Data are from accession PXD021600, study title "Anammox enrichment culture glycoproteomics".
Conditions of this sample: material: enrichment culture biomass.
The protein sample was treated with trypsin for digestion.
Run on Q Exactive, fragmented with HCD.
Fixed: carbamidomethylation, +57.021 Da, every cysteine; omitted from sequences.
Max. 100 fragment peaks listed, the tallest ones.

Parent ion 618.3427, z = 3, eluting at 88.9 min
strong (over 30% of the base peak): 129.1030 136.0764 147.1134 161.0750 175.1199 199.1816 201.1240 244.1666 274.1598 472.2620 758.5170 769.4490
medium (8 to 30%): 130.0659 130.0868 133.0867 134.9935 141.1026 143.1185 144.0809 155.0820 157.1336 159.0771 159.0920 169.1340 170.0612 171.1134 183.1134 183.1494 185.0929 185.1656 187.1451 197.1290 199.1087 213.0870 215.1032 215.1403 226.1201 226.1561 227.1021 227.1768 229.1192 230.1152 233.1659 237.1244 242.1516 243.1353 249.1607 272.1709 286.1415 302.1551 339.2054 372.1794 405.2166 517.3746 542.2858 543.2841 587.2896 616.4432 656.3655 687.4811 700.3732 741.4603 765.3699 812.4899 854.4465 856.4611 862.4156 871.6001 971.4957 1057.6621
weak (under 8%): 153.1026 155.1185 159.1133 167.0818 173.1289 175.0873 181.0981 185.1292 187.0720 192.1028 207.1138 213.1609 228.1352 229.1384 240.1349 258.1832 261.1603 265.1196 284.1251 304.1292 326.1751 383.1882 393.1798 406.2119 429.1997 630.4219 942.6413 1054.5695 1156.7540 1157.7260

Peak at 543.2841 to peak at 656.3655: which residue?
The observed gap, 113.0814, agrees with the residue mass of leucine or isoleucine (L/I), 113.0841.

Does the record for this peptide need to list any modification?
No modification to report.

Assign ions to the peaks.
mz,ion
147.1134,y1 +K
244.1666,y2 +P
472.2620,y4 +PM
587.2896,y5 +D
700.3732,y6 +L
856.4611,y8 +GV
971.4957,y9 +D
543.2841,b5
656.3655,b6 +L
769.4490,b7 +L
129.1030,y1-H2O
130.0868,y1-NH3
226.1561,y2-H2O
854.4465,y16-NH3 2+
141.1026,b3-H2O 2+
286.1415,internal IDG
326.1751,internal LDP
429.1997,internal AEDL

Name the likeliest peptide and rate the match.
KVAEDLLIDGVLDPMPK (99%)

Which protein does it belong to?
Hydrazine dehydrogenase (kustc0694, Q1PW30, Kuenenia stuttgartiensis), residues 374 to 390 (other genes whose proteins hold it: 2).